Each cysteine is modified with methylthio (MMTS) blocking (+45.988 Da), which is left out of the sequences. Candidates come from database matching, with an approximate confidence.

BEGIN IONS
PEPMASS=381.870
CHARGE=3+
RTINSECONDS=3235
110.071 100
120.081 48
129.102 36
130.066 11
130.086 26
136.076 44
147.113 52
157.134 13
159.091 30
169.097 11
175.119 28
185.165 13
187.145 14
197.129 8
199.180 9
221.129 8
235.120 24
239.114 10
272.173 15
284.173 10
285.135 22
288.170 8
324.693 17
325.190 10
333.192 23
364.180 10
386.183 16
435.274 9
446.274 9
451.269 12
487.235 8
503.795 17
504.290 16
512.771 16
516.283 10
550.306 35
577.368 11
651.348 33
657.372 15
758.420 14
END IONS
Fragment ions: {"110.071": "H immonium", "120.081": "F immonium", "129.102": "y1-H2O", "130.086": "y1-NH3", "147.113": "y1", "159.091": "W immonium", "221.129": "a2", "239.114": "internal HT", "285.135": "internal FH", "325.190": "internal PNL", "333.192": "y2", "386.183": "b3", "446.274": "y3", "487.235": "b4", "512.771": "y8-H2O++", "657.372": "y5", "758.420": "y6"}
Possible identities:
  TFHTPNLWK - 99%
Modifications: none
Calculated mass: 1142.5873 Da
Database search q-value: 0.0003
From protein: Nicotinamide-nucleotide adenylyltransferase (Nmnat3, F7F588)
Location: 140-148
Measured neutral mass: 1142.588 Da
Residues whose order the peaks leave open: T1-H3, P5-N6

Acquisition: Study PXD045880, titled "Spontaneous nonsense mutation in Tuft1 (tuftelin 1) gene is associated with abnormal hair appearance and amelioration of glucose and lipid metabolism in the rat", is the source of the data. Organism of origin: Rattus norvegicus. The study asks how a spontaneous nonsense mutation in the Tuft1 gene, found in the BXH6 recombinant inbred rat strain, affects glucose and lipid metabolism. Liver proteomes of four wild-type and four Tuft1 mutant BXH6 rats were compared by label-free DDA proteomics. Experimental condition: strain: BXH6 recombinant inbred; material: liver; genotype: Tuft1 nonsense mutant. The protein sample was treated with trypsin for digestion. The fragmentation method was HCD, and the measurements were made on Orbitrap Exploris 480.